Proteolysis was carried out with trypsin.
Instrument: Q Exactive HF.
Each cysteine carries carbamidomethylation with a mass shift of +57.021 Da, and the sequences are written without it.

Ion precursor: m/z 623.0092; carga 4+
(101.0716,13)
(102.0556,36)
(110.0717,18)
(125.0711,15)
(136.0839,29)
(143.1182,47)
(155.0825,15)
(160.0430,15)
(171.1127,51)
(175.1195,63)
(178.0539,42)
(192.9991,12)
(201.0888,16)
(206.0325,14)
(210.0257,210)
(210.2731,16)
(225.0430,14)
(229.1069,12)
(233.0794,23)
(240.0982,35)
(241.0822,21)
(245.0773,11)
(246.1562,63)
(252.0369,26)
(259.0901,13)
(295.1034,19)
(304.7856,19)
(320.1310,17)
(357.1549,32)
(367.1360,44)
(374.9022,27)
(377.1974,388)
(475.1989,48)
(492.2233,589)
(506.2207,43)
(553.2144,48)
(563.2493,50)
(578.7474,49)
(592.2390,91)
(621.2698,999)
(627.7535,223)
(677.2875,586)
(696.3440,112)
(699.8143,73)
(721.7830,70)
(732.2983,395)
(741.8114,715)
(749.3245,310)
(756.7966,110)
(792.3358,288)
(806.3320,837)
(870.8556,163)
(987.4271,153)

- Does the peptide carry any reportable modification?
  No, none to report.

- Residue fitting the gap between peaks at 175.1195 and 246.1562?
  A residue mass of 71.0371, that of alanine (A), matches the observed gap of 71.0367.

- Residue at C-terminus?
  That is arginine (R).

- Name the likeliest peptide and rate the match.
  VAESAEREDHGGDEEEQEDMAR - 0.99

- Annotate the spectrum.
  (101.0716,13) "imm Q"
(102.0556,36) "imm E"
(110.0717,18) "imm H"
(125.0711,15) "unassigned"
(136.0839,29) "unassigned"
(143.1182,47) "a2"
(155.0825,15) "unassigned"
(160.0430,15) "unassigned"
(171.1127,51) "b2"
(175.1195,63) "y1"
(178.0539,42) "unassigned"
(192.9991,12) "unassigned"
(201.0888,16) "int AE"
(206.0325,14) "unassigned"
(210.0257,210) "unassigned"
(210.2731,16) "unassigned"
(225.0430,14) "unassigned"
(229.1069,12) "unassigned"
(233.0794,23) "unassigned"
(240.0982,35) "unassigned"
(241.0822,21) "unassigned"
(245.0773,11) "int ED"
(246.1562,63) "y2"
(252.0369,26) "unassigned"
(259.0901,13) "unassigned"
(295.1034,19) "unassigned"
(304.7856,19) "unassigned"
(320.1310,17) "unassigned"
(357.1549,32) "unassigned"
(367.1360,44) "int DHGG"
(374.9022,27) "unassigned"
(377.1974,388) "y3"
(475.1989,48) "y4-NH3"
(492.2233,589) "y4"
(506.2207,43) "unassigned"
(553.2144,48) "unassigned"
(563.2493,50) "unassigned"
(578.7474,49) "unassigned"
(592.2390,91) "unassigned"
(621.2698,999) "y5"
(627.7535,223) "unassigned"
(677.2875,586) "b13^2"
(696.3440,112) "unassigned"
(699.8143,73) "unassigned"
(721.7830,70) "unassigned"
(732.2983,395) "y6-NH3"
(741.8114,715) "b14^2"
(749.3245,310) "y6"
(756.7966,110) "unassigned"
(792.3358,288) "unassigned"
(806.3320,837) "b15^2"
(870.8556,163) "b16^2"
(987.4271,153) "b9"

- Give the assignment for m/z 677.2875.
  m/z 677.2875: b13^2, the first 13 residues (VAESAEREDHGGD), charge 2+.

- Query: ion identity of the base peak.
  m/z 621.2698 is labelled y5, which refers to the last 5 residues (EDMAR), charge 1+.